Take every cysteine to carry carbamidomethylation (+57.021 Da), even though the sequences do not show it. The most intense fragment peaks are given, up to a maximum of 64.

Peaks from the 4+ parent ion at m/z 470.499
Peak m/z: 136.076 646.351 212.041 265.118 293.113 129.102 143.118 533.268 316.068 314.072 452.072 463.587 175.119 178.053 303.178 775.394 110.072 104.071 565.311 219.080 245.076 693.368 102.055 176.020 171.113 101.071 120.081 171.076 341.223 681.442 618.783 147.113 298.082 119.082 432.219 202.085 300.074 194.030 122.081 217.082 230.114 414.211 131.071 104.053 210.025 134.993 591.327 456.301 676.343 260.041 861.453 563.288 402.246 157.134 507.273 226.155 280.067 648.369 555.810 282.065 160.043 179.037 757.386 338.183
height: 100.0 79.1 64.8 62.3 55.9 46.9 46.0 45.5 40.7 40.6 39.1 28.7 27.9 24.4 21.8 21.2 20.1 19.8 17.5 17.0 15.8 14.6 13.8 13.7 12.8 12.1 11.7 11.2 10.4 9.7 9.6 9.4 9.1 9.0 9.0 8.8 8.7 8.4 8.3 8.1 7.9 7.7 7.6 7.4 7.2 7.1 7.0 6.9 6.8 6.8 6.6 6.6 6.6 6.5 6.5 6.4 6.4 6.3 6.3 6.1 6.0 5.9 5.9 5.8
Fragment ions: 175.12 y1 +R | 456.30 y4 +APL | 681.44 y6 +PK | 341.22 y6²⁺ | 230.11 b2 +TQ | 101.07 imm. Q | 102.06 imm. E | 110.07 imm. H
Possible identities:
#1 TQTQAHTESDVPKAPLR (very likely, 90%)
Modifications: none; Formula: C79H131N25O28; Monoisotopic mass: 1877.9595 Da; Matched intensity: 9%; Cleavages seen: 4 of 16; Source protein: IQ domain-containing protein N (Iqcn, A0A1D5RMD1); Residues: 266-282; Protein's organism: Mus musculus; Stretches of unproven order: T1-Q2, T3-V11, P12-K13, A14-L16

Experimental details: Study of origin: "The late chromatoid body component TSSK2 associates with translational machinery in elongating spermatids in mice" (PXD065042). The sample originates from Mus musculus. Recorded for this sample: strain: C57BL/6; material: testis lysate; treatment: anti-TSSK2 immunoprecipitation; extract: co-immunoprecipitation on Protein G beads. The proteins underwent trypsin digestion. Peptides were fragmented with HCD and the spectra were recorded on Q Exactive HF.